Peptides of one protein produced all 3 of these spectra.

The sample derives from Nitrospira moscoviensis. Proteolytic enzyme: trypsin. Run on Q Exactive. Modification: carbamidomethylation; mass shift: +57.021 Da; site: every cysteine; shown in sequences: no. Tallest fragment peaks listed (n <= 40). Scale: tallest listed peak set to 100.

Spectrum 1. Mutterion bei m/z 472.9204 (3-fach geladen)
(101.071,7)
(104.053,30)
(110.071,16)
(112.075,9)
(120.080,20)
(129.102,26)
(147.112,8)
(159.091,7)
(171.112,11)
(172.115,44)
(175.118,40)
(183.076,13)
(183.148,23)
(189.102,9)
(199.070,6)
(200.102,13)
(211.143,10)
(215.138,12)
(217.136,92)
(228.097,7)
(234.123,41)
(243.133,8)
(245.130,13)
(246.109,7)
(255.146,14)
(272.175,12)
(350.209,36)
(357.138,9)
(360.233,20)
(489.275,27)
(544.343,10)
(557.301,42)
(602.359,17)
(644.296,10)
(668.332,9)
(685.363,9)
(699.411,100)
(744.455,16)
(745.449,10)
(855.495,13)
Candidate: MIESTGVPIEGKR
Assignment confidence: almost certain
Assigned peaks:
(101.071,7) "n/a"
(104.053,30) "immonium M"
(110.071,16) "n/a"
(112.075,9) "n/a"
(120.080,20) "n/a"
(129.102,26) "n/a"
(147.112,8) "n/a"
(159.091,7) "n/a"
(171.112,11) "n/a"
(172.115,44) "n/a"
(175.118,40) "y1+"
(183.076,13) "n/a"
(183.148,23) "internal PI-CO"
(189.102,9) "n/a"
(199.070,6) "n/a"
(200.102,13) "n/a"
(211.143,10) "internal PI"
(215.138,12) "internal IE-CO"
(217.136,92) "a2+"
(228.097,7) "internal STG-H2O"
(234.123,41) "n/a"
(243.133,8) "internal IE"
(245.130,13) "b2+"
(246.109,7) "internal STG"
(255.146,14) "n/a"
(272.175,12) "n/a"
(350.209,36) "y6++"
(357.138,9) "n/a"
(360.233,20) "y3+"
(489.275,27) "y4+"
(544.343,10) "n/a"
(557.301,42) "n/a"
(602.359,17) "y5+"
(644.296,10) "n/a"
(668.332,9) "n/a"
(685.363,9) "n/a"
(699.411,100) "y6+"
(744.455,16) "n/a"
(745.449,10) "n/a"
(855.495,13) "y8+"

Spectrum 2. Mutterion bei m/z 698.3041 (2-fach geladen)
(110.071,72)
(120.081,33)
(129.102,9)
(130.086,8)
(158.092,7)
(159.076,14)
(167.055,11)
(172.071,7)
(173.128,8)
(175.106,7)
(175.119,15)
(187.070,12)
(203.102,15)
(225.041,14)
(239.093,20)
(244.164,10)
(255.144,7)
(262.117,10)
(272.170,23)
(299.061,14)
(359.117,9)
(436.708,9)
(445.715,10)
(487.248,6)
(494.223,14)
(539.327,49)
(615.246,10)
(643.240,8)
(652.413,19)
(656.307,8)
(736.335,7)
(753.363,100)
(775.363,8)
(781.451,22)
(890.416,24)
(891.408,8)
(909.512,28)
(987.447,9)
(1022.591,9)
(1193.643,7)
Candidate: DADGFHPYNFGR
Assignment confidence: almost certain
Assigned peaks:
(110.071,72) "immonium H"
(120.081,33) "immonium F"
(129.102,9) "n/a"
(130.086,8) "n/a"
(158.092,7) "y1-NH3+"
(159.076,14) "a2+"
(167.055,11) "n/a"
(172.071,7) "n/a"
(173.128,8) "n/a"
(175.106,7) "n/a"
(175.119,15) "y1+"
(187.070,12) "b2+"
(203.102,15) "n/a"
(225.041,14) "n/a"
(239.093,20) "n/a"
(244.164,10) "n/a"
(255.144,7) "n/a"
(262.117,10) "internal NF"
(272.170,23) "n/a"
(299.061,14) "n/a"
(359.117,9) "b4+"
(436.708,9) "n/a"
(445.715,10) "y7++"
(487.248,6) "n/a"
(494.223,14) "n/a"
(539.327,49) "n/a"
(615.246,10) "a6+"
(643.240,8) "b6+"
(652.413,19) "n/a"
(656.307,8) "y5+"
(736.335,7) "y6-NH3+"
(753.363,100) "y6+"
(775.363,8) "n/a"
(781.451,22) "n/a"
(890.416,24) "y7+"
(891.408,8) "n/a"
(909.512,28) "n/a"
(987.447,9) "n/a"
(1022.591,9) "n/a"
(1193.643,7) "n/a"
Probably co-isolated: TTGNLQELPAVPR (2+, m/z 698.38): 203.102 b2+ | 272.170 y2+ | 487.248 b5+ | 539.327 y5+ | 652.413 y6+ | 781.451 y7+ | 909.512 y8+ | 1022.591 y9+

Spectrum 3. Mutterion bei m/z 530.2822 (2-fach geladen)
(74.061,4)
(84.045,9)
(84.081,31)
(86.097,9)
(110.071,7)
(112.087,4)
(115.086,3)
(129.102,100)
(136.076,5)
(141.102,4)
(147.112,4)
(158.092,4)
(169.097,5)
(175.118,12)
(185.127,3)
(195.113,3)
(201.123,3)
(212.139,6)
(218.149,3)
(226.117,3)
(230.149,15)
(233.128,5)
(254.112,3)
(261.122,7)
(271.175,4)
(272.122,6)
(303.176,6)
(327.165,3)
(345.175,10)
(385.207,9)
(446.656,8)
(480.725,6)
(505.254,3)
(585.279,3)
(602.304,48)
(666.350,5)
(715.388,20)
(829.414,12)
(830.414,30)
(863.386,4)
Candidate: TKDLPAVCR
Assignment confidence: almost certain
Assigned peaks:
(74.061,4) "a1+"
(84.045,9) "n/a"
(84.081,31) "immonium K-NH3"
(86.097,9) "immonium L/I"
(110.071,7) "n/a"
(112.087,4) "immonium R-NH3"
(115.086,3) "n/a"
(129.102,100) "n/a"
(136.076,5) "n/a"
(141.102,4) "n/a"
(147.112,4) "n/a"
(158.092,4) "y1-NH3+"
(169.097,5) "n/a"
(175.118,12) "y1+"
(185.127,3) "n/a"
(195.113,3) "n/a"
(201.123,3) "n/a"
(212.139,6) "b2-H2O+"
(218.149,3) "n/a"
(226.117,3) "n/a"
(230.149,15) "b2+"
(233.128,5) "n/a"
(254.112,3) "n/a"
(261.122,7) "n/a"
(271.175,4) "n/a"
(272.122,6) "n/a"
(303.176,6) "n/a"
(327.165,3) "b3-H2O+"
(345.175,10) "b3+"
(385.207,9) "n/a"
(446.656,8) "n/a"
(480.725,6) "n/a"
(505.254,3) "y4+"
(585.279,3) "y5-NH3+"
(602.304,48) "y5+"
(666.350,5) "n/a"
(715.388,20) "y6+"
(829.414,12) "n/a"
(830.414,30) "y7+"
(863.386,4) "n/a"

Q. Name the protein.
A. Bifunctional protein FolD (folD, A0A0K2G8C4).

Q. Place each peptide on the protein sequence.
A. DADGFHPYNFGR (119-130), MIESTGVPIEGKR (149-161), TKDLPAVCR (193-201).

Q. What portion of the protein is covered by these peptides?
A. The peptides include 34 of the 286 residues of the protein (12%).